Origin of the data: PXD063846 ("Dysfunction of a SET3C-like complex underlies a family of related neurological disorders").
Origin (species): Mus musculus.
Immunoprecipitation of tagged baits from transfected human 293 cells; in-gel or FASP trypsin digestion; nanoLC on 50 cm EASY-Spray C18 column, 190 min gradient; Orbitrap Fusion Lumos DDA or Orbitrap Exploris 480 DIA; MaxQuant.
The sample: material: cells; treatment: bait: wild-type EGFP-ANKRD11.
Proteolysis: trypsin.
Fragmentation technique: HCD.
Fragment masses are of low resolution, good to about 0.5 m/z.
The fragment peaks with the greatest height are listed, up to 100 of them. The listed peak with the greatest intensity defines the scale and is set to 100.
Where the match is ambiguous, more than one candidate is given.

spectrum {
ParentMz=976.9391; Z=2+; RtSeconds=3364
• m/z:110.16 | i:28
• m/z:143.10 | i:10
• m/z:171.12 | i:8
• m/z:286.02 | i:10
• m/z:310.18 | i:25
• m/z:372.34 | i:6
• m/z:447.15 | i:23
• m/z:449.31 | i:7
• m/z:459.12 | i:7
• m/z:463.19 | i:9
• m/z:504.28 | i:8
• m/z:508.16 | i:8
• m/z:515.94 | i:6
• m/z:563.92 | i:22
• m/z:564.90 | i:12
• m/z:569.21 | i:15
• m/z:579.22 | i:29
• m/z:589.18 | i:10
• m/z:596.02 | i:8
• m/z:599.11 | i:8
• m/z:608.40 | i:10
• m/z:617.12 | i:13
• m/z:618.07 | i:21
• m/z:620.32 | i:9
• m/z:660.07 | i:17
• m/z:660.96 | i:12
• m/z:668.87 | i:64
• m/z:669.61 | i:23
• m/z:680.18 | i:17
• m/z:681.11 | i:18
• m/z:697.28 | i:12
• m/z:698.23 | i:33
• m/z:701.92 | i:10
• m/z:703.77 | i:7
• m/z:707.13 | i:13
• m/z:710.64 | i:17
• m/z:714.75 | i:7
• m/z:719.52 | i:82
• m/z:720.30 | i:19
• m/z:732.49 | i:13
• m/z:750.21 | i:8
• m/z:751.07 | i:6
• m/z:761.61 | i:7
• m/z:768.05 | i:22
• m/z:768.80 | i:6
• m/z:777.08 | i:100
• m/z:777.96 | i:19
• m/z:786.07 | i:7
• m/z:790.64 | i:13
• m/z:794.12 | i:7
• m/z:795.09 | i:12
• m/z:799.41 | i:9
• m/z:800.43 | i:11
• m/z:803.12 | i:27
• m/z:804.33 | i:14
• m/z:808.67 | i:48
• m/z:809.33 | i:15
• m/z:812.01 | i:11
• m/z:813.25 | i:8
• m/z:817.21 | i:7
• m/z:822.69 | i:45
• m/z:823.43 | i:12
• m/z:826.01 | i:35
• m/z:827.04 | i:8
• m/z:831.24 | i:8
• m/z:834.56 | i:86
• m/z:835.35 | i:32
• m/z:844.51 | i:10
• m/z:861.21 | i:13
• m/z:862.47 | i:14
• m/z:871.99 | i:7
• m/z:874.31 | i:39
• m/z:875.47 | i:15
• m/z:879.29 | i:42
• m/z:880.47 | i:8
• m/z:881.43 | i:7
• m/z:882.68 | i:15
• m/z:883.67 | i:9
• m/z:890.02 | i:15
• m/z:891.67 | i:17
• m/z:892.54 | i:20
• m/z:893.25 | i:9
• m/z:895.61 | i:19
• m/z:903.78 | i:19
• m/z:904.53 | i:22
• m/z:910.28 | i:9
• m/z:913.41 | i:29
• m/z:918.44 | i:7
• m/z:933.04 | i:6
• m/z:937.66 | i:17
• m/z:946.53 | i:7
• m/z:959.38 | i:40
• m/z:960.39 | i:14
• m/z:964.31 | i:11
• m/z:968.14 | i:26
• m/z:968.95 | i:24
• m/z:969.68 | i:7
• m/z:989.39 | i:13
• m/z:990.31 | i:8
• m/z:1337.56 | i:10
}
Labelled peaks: 110.16 immonium H, 143.10 a2, 171.12 b2, 286.02 b3, 310.18 y2, 447.15 y3, 504.28 y4, 515.94 b5, 563.92 y10++, 589.18 a6, 599.11 b6-H2O, 617.12 b6, 618.07 y5, 620.32 y11++, 668.87 y12++, 719.52 y13++, 732.49 y6, 777.08 y14++, 799.41 a8, 803.12 y7, 809.33 b8-H2O, 822.69 b16++, 834.56 y15++, 874.31 y8, 875.47 y8 13C, 946.53 b9-H2O, 964.31 b9, 968.14 precursor-H2O++, 989.39 y9, 990.31 y9 13C
Match: GLDDDTPLHDAANNGHYK
Assignment confidence: 0.99
Chemical formula: C82H121N25O31; Calculated monoisotopic mass: 1951.8660 Da; Precursor error: -1.2 ppm; Backbone bonds with an ion: 15 of 17; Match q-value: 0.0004; Source protein: Ankyrin repeat domain-containing protein 11 (Ankrd11, E9Q4F7); Observed mass: 1951.864 Da; Order taken from the database: G1-L2, Y17-K18